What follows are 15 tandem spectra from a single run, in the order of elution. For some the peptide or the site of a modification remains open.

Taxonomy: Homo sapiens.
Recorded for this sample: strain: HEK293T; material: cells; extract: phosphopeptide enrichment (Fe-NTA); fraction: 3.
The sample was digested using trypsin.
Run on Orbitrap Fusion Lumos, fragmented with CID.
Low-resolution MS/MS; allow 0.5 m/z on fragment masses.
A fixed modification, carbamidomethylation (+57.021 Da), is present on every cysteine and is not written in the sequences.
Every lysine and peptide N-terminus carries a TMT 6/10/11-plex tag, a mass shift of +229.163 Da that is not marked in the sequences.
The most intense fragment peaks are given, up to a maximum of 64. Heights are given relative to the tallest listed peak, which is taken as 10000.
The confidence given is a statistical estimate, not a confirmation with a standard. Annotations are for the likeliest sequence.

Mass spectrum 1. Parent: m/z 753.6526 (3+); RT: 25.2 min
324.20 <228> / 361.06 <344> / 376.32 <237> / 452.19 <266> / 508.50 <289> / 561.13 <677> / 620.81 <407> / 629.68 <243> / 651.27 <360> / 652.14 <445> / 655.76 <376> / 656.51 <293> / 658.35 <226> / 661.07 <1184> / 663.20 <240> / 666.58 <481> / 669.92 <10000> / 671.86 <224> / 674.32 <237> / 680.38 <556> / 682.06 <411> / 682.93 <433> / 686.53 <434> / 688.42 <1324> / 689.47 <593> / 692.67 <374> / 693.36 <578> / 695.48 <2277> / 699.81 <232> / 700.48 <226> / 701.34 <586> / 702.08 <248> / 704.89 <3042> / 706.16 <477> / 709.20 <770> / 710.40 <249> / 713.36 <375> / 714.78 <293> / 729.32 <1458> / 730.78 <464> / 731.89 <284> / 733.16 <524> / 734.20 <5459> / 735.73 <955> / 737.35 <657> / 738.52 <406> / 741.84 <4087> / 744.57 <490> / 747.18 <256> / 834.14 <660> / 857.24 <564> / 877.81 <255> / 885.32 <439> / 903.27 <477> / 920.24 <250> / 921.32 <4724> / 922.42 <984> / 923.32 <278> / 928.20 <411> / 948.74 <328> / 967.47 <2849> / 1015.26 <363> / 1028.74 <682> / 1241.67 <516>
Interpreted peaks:
y5	561.13
y6	741.84
y7	857.24
y8	928.20
y9	1015.26
y12++	669.92
y13++	713.36
b1	361.06
b4	747.18
b5	834.14
b6	921.32
b4-H2O	729.32
b6-H2O	903.27
y12-H2O++ or y12-NH3++	661.07
b6 isotope	922.42
Leading candidate: MPCESSPPESADT[Phospho]PTSTR (highly likely, 85%); else MPCESSPPES[Phospho]ADTPTSTR (less likely, 5%)
Localization is not certain.
Bond coverage: 9 of 17

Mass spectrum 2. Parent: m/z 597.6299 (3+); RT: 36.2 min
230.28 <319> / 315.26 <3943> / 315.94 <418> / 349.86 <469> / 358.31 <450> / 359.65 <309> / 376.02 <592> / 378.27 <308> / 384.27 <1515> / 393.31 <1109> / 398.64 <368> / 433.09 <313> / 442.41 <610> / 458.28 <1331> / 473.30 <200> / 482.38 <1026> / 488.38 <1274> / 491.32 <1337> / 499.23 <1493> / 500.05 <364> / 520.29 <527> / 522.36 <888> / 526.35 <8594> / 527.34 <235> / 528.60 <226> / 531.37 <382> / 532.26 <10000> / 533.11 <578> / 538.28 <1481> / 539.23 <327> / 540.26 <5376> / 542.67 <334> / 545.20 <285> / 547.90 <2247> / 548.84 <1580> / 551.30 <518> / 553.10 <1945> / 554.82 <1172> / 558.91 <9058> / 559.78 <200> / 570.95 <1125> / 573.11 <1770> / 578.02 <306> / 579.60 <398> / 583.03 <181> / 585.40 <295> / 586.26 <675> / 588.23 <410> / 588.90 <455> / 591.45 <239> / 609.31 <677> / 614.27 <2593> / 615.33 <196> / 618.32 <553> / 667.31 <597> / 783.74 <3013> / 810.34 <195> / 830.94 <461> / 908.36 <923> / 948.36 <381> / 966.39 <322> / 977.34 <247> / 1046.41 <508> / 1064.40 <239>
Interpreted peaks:
y2	532.26
y5++	442.41
y7++	540.26
y9++	667.31
b2	458.28
b3	545.20
b6	908.36
y1-H2O	358.31
y4-H3PO4++	349.86
y5-H3PO4++	393.31
y7-H3PO4++	491.32
y9-H3PO4++	618.32
b4-H3PO4	614.27
b6-H3PO4	810.34
b8-H3PO4	1064.40
a1	315.26
y2 isotope	533.11
b4-H3PO4 isotope	615.33
Leading candidate: LDSS[Phospho]PVSS[Phospho]PRK (highly likely, 95%)
Bond coverage: 5 of 10

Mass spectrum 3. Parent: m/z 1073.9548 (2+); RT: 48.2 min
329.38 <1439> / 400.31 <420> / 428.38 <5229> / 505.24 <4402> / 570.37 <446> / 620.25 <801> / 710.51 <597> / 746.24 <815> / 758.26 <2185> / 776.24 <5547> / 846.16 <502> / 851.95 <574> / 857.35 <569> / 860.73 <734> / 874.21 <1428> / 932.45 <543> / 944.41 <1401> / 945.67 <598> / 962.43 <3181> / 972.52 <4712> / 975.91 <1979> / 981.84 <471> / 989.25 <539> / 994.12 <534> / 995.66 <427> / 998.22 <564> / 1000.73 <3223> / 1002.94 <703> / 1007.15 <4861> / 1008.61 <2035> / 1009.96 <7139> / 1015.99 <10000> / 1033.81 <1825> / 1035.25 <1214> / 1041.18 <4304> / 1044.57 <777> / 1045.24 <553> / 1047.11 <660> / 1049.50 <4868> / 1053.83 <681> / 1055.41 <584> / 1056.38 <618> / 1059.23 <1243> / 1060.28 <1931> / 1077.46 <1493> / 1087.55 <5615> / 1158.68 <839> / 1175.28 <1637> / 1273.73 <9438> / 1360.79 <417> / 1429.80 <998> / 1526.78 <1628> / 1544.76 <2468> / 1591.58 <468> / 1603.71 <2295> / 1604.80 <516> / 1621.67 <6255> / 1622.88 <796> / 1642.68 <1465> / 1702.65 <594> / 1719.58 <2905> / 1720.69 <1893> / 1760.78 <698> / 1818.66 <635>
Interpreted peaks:
y4	505.24
y5	620.25
y7	874.21
y8	989.25
y9	1060.28
y10	1175.28
y15	1719.58
y16	1818.66
b1	329.38
b2	428.38
b5	710.51
b7	972.52
b8	1087.55
b9	1158.68
b10	1273.73
b11	1360.79
b13	1642.68
y7-H3PO4	776.24
y9-H3PO4	962.43
y10-H3PO4	1077.46
y15-H3PO4	1621.67
y15-NH3	1702.65
b12-H3PO4	1429.80
b13-H3PO4	1544.76
b15-H3PO4	1760.78
a2	400.31
a7	944.41
Leading candidate: VVPGQFDDADSS[Phospho]DSENR (more likely than not, 75%); else VVPGQFDDADS[Phospho]SDSENR (less likely, 20%)
Localization is not certain.

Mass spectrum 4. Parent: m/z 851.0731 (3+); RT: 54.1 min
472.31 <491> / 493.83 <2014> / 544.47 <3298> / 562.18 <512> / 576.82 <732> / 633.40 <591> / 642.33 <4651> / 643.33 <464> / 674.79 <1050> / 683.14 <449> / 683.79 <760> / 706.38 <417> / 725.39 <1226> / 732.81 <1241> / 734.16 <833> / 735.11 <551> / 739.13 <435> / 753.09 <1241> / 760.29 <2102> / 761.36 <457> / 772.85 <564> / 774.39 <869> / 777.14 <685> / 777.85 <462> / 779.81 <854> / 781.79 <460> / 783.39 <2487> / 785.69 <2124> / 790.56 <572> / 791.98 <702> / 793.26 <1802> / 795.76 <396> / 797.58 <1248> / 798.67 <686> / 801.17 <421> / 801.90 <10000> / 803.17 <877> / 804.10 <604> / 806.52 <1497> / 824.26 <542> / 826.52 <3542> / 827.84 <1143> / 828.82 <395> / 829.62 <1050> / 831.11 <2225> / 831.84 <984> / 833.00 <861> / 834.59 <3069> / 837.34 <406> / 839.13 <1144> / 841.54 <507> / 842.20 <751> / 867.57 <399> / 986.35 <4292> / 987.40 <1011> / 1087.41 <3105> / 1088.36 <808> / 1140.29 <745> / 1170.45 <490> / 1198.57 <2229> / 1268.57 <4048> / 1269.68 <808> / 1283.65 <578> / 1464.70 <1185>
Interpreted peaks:
y5	562.18
y7	760.29
y9	986.35
y9++	493.83
y10	1087.41
y10++	544.47
y12	1283.65
y12++	642.33
y13++	706.38
b2	472.31
b5	837.34
b9	1268.57
b10++	683.14
b11	1464.70
b11++	732.81
b12++	783.39
b13++	831.84
y12-H2O++	633.40
b6-H3PO4	826.52
b9-H3PO4	1170.45
b12-H3PO4++	734.16
b12-H2O++	774.39
y7 isotope	761.36
y9 isotope	987.40
y10 isotope	1088.36
b9 isotope	1269.68
Leading candidate: LEPS[Phospho]TSTDQPVTPEPTSQATR (about even, 45%); else LEPST[Phospho]STDQPVTPEPTSQATR (less likely, 20%); else LEPSTS[Phospho]TDQPVTPEPTSQATR (less likely, 20%); else LEPSTST[Phospho]DQPVTPEPTSQATR (less likely, 10%)
Localization is not certain.

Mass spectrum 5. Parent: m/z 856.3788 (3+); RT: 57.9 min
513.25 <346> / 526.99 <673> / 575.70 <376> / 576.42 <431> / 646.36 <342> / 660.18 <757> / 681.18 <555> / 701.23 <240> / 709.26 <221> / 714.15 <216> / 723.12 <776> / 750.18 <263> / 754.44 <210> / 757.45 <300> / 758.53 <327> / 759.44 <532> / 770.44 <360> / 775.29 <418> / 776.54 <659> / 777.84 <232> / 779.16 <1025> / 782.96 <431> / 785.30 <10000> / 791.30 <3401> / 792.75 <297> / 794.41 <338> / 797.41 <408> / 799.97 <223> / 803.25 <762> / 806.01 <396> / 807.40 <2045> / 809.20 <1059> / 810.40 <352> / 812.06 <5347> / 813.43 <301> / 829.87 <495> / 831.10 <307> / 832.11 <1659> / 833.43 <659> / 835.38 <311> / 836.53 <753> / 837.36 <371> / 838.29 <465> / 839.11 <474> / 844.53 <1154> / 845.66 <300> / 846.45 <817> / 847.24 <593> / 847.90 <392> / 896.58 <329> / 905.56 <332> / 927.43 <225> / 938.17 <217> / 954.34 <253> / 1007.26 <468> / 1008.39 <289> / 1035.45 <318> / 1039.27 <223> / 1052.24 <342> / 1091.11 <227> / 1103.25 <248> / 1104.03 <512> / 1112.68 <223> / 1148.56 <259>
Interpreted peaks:
y7	775.29
b4	646.36
b5	759.44
b6	846.45
b13-H3PO4++	847.90
Leading candidate: DTTVISHS[Phospho]PNT[Phospho]SYDTALEAR (more likely than not, 65%); else DTTVISHS[Phospho]PNTS[Phospho]YDTALEAR (less likely, 30%)
Localization is not certain.

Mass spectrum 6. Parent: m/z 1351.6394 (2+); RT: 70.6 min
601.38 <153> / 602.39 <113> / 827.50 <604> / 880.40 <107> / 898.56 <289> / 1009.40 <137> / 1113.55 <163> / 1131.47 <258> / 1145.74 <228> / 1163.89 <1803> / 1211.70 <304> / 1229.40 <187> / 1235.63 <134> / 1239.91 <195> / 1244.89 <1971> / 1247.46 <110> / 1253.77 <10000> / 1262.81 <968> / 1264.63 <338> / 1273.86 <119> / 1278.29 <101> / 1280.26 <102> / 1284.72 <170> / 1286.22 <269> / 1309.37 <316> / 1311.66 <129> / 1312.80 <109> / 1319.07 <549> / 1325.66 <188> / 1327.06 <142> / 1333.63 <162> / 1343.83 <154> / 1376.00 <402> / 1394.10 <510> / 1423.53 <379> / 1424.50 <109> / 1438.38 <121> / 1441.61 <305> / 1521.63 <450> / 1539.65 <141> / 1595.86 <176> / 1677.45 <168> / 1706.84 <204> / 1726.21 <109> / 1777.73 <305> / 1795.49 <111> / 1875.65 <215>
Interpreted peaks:
y5	827.50
y6	898.56
y10	1264.63
b8	1309.37
b14	1875.65
y9-H2O	1145.74
y14-H2O	1706.84
b5-H3PO4	880.40
b6-H3PO4	1009.40
b10-H3PO4	1441.61
b10-H2O	1521.63
b14-H3PO4	1777.73
y9 or b18++	1163.89
Leading candidate: RES[Phospho]ES[Phospho]ESDETPPAAPQLIK (highly likely, 85%)
Bond coverage: 4 of 18

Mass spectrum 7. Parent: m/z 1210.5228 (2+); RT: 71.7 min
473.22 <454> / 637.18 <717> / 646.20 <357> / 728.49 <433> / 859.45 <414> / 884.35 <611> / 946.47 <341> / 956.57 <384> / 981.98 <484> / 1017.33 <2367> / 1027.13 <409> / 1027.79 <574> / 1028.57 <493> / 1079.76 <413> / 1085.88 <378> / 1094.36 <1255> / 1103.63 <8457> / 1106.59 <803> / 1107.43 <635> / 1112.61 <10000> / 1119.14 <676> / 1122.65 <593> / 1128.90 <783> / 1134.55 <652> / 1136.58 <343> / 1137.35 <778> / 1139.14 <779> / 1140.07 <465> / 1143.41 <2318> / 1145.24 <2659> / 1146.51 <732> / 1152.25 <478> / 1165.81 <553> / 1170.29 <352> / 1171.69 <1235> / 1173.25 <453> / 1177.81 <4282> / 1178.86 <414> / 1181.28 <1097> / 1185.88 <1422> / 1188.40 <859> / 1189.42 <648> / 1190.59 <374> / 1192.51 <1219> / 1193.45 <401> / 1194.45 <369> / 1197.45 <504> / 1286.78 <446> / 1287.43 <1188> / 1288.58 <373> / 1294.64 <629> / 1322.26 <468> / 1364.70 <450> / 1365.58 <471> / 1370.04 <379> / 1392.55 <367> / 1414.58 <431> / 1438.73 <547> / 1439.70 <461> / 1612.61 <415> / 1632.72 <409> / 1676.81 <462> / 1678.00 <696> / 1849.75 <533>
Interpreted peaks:
y5	637.18
b6	859.45
b7	946.47
b8	1017.33
b11	1438.73
b11 isotope	1439.70
Leading candidate: ITLSSQSAS[Phospho]SS[Phospho]SEEGYLER (less likely, 20%); else ITLSSQSASS[Phospho]S[Phospho]SEEGYLER (less likely, 20%); else ITLSSQSAS[Phospho]S[Phospho]SSEEGYLER (less likely, 15%); else ITLSSQSASS[Phospho]SS[Phospho]EEGYLER (less likely, 10%)
Localization is not certain.

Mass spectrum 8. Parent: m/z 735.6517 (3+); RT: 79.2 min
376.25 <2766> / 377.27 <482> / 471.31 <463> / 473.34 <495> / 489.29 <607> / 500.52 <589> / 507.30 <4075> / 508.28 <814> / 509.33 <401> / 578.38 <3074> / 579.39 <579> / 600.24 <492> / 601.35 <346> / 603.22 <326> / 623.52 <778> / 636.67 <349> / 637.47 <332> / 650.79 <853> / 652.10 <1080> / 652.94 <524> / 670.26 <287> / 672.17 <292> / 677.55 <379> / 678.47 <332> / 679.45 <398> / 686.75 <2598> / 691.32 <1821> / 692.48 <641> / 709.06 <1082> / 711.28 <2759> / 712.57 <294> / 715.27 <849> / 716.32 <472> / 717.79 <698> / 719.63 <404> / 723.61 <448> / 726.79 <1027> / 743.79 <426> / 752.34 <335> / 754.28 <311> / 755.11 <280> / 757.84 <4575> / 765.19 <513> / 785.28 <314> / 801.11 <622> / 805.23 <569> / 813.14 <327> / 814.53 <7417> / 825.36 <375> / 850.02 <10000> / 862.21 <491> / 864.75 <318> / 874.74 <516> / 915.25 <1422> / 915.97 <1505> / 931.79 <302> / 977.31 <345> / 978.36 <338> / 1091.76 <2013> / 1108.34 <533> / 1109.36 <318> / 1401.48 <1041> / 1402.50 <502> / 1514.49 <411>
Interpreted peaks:
y1	376.25
y2	507.30
y3	578.38
y4	691.32
b8++	636.67
b9	1401.48
b10	1514.49
b10++	757.84
b11++	814.53
b12++	850.02
y2-H2O	489.29
b10-H3PO4++	709.06
y1 isotope	377.27
y2 isotope	508.28
y4 isotope	692.48
b9 isotope	1402.50
Leading candidate: EY[Phospho]DS[Phospho]GDTDEIIAMK (more likely than not, 75%); else EYDS[Phospho]GDT[Phospho]DEIIAMK (less likely, 15%)
Localization is not certain.

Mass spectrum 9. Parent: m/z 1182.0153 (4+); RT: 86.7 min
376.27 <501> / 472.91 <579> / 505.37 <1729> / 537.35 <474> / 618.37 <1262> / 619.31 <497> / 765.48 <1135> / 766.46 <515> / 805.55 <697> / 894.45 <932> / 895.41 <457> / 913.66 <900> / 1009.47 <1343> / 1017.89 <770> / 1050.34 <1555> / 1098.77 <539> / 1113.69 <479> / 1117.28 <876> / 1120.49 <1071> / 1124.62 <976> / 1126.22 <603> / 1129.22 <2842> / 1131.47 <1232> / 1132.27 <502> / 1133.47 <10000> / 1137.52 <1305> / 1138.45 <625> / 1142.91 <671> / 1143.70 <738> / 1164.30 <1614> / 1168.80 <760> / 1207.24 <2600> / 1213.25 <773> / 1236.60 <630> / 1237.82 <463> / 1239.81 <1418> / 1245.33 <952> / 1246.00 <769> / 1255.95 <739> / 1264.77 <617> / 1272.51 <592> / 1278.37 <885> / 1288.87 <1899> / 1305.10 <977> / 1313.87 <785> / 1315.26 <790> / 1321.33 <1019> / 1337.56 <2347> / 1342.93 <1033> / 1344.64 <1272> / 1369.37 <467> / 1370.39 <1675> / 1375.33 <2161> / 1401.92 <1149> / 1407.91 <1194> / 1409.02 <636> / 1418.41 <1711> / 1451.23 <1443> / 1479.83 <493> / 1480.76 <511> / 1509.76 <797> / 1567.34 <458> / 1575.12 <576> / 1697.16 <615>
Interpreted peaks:
y1	376.27
y3	618.37
y4	765.48
y5	894.45
y6	1009.47
y7	1137.52
y8	1236.60
y10	1479.83
y32+++	1418.41
b6++	472.91
b7++	537.35
b17++	1255.95
b28+++	1239.81
b32+++	1407.91
y7-NH3	1120.49
b17-H3PO4++	1207.24
b18-H3PO4++	1264.77
b24-H3PO4++	1575.12
b29-H3PO4+++	1245.33
y2 or y6++	505.37
b24-H3PO4+++ or y16++	1050.34
y3 isotope	619.31
y4 isotope	766.46
y5 isotope	895.41
y7 isotope	1138.45
y10 isotope	1480.76
Leading candidate: RSDVQEES[Phospho]EGS[Phospho]DTDDNKDSAAFEDNEVQDEFLEK (less likely, 30%); else RS[Phospho]DVQEESEGS[Phospho]DTDDNKDSAAFEDNEVQDEFLEK (less likely, 20%); else RS[Phospho]DVQEES[Phospho]EGSDTDDNKDSAAFEDNEVQDEFLEK (less likely, 15%); else RSDVQEESEGS[Phospho]DT[Phospho]DDNKDSAAFEDNEVQDEFLEK (less likely, 10%)
Localization is not certain.

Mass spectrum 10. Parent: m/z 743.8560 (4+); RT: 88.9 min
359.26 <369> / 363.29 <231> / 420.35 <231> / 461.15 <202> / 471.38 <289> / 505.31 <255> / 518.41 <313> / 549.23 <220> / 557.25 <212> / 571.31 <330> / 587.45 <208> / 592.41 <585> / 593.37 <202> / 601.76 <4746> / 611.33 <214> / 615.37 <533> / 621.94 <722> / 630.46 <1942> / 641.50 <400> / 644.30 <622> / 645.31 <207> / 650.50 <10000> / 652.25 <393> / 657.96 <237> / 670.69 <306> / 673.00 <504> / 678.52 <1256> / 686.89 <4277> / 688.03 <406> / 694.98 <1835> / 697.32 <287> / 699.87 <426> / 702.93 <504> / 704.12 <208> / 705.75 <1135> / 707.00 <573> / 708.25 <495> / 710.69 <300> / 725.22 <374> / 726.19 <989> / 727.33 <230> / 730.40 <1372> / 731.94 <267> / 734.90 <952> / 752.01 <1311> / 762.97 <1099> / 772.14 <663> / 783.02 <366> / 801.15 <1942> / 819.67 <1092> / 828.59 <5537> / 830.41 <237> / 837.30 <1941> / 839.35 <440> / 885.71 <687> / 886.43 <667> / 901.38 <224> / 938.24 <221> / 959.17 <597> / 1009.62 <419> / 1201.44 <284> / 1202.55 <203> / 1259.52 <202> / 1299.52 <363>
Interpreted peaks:
y5	571.31
y7	839.35
y11++	650.50
y12++	707.00
y14++	801.15
b1	359.26
b3	557.25
b4	644.30
b6	830.41
b10	1259.52
b10++	630.46
b11++	686.89
b12++	730.40
y12-H3PO4++	657.96
y14-H3PO4++	752.01
b14-H2O++	828.59
b14++ or y16-H3PO4++	837.30
b4 isotope	645.31
Leading candidate: EPTSVSENEGISTIPS[Phospho]PVTS[Phospho]PVLSR (more likely than not, 75%); else EPTSVSENEGISTIPS[Phospho]PVT[Phospho]SPVLSR (less likely, 10%); else EPTSVSENEGISTIPS[Phospho]PVTSPVLS[Phospho]R (less likely, 10%)
Localization is not certain.

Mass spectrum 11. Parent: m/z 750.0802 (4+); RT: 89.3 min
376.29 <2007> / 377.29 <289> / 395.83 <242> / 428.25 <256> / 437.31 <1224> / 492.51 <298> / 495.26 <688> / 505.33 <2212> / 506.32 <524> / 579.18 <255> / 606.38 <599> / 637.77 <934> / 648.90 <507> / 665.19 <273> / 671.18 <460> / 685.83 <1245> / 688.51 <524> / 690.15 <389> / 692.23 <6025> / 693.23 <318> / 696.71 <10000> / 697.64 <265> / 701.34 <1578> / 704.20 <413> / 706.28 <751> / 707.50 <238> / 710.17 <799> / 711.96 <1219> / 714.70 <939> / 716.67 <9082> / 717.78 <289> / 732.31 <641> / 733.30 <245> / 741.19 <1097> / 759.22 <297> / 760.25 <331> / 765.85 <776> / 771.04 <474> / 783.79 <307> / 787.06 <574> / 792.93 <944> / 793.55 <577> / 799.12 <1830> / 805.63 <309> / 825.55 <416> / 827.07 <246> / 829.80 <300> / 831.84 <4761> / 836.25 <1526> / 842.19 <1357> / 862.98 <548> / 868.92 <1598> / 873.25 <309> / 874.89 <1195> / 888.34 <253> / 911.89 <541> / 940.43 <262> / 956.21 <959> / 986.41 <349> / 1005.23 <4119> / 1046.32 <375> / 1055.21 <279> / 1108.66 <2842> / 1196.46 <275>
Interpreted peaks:
y1	376.29
y2	505.33
y3	606.38
y5	888.34
b11++	771.04
b13++	911.89
b14++	940.43
b15++	1005.23
b18++	1196.46
y5-H3PO4++	395.83
b12-H3PO4++	805.63
b13-H3PO4++	862.98
b15-H3PO4++	956.21
y1 isotope	377.29
y2 isotope	506.32
Leading candidate: IEFQVHALEDES[Phospho]DGETS[Phospho]DTEK (highly likely, 85%); else IEFQVHALEDES[Phospho]DGET[Phospho]SDTEK (less likely, 5%)
Localization is not certain.
Bond coverage: 8 of 20

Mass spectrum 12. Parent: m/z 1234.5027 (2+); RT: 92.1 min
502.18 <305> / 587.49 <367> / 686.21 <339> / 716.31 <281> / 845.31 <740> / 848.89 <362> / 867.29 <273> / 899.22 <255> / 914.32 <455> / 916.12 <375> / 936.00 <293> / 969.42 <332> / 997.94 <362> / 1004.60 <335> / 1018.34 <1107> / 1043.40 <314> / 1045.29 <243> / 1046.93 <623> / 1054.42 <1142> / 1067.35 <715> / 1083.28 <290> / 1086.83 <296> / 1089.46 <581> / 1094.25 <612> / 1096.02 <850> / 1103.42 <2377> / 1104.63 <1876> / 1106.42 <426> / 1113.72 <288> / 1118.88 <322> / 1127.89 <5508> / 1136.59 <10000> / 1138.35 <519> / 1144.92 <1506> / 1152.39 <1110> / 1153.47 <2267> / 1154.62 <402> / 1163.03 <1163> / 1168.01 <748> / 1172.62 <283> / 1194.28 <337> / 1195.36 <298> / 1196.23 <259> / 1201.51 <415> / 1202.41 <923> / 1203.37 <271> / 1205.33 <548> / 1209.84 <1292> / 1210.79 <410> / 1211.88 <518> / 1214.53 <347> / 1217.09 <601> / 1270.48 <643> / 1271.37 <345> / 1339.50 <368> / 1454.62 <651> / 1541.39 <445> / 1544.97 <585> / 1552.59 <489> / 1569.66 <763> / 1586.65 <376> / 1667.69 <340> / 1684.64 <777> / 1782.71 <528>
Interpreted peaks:
y14	1552.59
b3	587.49
b4	716.31
b5	845.31
y10-NH3	1067.35
y11-H3PO4	1153.47
y14-H3PO4	1454.62
b8-NH3	1103.42
y11-H3PO4 isotope	1154.62
Leading candidate: VEEEEAGFPS[Phospho]S[Phospho]PDLGSEGSR (less likely, 25%); else VEEEEAGFPSS[Phospho]PDLGS[Phospho]EGSR (less likely, 25%); else VEEEEAGFPSS[Phospho]PDLGSEGS[Phospho]R (less likely, 20%); else VEEEEAGFPS[Phospho]SPDLGS[Phospho]EGSR (less likely, 10%)
Localization is not certain.

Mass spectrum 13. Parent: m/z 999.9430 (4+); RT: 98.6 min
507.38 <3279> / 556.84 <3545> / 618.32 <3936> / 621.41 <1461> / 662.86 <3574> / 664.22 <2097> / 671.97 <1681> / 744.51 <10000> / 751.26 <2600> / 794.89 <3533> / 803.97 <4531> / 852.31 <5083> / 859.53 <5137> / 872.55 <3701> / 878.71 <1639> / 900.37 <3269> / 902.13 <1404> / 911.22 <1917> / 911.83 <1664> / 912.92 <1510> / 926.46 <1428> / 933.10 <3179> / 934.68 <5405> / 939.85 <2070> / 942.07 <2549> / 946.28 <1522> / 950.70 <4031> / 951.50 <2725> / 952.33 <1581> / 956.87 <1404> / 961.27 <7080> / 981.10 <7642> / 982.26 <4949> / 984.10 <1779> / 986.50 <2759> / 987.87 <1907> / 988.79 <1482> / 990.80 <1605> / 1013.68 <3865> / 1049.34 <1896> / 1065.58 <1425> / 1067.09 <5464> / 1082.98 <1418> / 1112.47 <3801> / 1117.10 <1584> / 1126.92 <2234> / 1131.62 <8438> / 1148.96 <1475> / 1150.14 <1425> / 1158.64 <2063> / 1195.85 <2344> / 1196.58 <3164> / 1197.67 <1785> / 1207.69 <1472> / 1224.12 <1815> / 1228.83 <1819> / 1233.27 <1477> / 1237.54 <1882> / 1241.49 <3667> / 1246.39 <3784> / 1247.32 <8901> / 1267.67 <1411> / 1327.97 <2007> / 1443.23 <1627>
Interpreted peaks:
y6	664.22
y7	751.26
y8	852.31
y9	981.10
y11	1247.32
y18++	961.27
y20++	1067.09
y21++	1131.62
y22++	1195.85
y23++	1246.39
y24++	1327.97
y26++	1443.23
b3	618.32
b6	900.37
b8	1112.47
b9	1241.49
b20++	1233.27
y18-H3PO4++	911.83
y23-H2O++	1237.54
b19-H2O++	1158.64
b20-H2O++	1224.12
b21-H2O++	1267.67
y9 isotope	982.26
Leading candidate: MQEPGQIVETYTEEDPEGAMSVVS[Phospho]VETSDDGTTR (about even, 45%); else MQEPGQIVETYTEEDPEGAMS[Phospho]VVSVETSDDGTTR (less likely, 30%); else MQEPGQIVETYT[Phospho]EEDPEGAMSVVSVETSDDGTTR (less likely, 5%)
Localization is not certain.

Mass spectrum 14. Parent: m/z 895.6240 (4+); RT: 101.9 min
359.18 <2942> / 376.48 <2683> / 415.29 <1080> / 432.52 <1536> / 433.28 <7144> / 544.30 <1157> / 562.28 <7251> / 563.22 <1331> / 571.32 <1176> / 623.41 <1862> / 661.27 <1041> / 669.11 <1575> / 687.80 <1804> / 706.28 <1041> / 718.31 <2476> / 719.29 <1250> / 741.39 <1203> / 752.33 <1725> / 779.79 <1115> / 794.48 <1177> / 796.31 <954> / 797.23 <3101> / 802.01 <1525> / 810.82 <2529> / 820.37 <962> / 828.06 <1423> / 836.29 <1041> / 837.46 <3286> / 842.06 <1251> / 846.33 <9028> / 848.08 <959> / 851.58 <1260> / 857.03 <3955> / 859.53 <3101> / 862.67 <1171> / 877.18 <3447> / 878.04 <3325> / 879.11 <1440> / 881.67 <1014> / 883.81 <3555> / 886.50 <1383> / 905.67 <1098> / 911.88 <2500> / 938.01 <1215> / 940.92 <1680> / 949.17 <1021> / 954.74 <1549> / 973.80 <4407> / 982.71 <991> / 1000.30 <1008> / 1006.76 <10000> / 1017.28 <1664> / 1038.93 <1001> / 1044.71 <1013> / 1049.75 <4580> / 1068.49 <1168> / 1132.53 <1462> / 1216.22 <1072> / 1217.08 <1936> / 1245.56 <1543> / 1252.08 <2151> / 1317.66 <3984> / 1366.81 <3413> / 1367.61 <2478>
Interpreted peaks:
y2	433.28
y3	562.28
y5	718.31
y15++	1038.93
b1	359.18
b5	741.39
b8	1132.53
b9	1245.56
b18++	1252.08
b19++	1317.66
b20++	1366.81
y2-H2O	415.29
y3-H2O	544.30
y4 or y10++	661.27
y3 isotope	563.22
y5 isotope	719.29
Leading candidate: EPGEVEFDIEEDYT[Phospho]T[Phospho]DEDMVEGVEGK (less likely, 35%); else EPGEVEFDIEEDY[Phospho]TT[Phospho]DEDMVEGVEGK (less likely, 25%); else EPGEVEFDIEEDY[Phospho]T[Phospho]TDEDMVEGVEGK (less likely, 25%)
Localization is not certain.

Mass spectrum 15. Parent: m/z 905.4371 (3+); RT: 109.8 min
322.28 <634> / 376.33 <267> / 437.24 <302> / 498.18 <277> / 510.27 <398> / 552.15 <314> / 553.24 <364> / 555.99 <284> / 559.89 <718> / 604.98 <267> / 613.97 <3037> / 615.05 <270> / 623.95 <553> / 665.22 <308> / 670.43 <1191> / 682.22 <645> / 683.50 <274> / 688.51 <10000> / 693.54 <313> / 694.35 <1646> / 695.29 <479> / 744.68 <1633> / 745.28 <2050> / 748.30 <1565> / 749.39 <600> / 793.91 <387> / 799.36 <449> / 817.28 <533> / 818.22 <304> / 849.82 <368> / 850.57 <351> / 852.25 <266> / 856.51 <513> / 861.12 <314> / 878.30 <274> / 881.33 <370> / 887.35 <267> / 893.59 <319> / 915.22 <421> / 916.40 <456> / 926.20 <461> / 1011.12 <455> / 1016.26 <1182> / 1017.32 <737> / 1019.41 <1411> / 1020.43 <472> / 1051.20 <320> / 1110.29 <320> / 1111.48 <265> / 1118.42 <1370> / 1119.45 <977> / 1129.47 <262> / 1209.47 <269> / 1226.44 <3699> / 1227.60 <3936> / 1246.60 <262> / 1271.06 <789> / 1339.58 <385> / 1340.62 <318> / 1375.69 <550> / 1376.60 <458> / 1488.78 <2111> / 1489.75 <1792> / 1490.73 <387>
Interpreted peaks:
y2	322.28
y3	437.24
y4	552.15
y6	748.30
y7	915.22
y8	1016.26
y9	1129.47
y10	1226.44
y10++	613.97
y11	1339.58
y11++	670.43
y17++	1011.12
b2	498.18
b4	694.35
b7	1019.41
b8	1118.42
b9	1246.60
b10	1375.69
b10++	688.51
b11	1488.78
b11++	745.28
y7-H3PO4	817.28
b4 isotope	695.29
y6 isotope	749.39
y7-H3PO4 isotope	818.22
y8 isotope	1017.32
b8 isotope	1119.45
y11 isotope	1340.62
b10 isotope	1376.60
b11 isotope	1489.75
Leading candidate: S[Phospho]TPVPEVVQELPLTS[Phospho]PVDDFR (about even, 50%); else ST[Phospho]PVPEVVQELPLTS[Phospho]PVDDFR (about even, 45%)
Localization is not certain.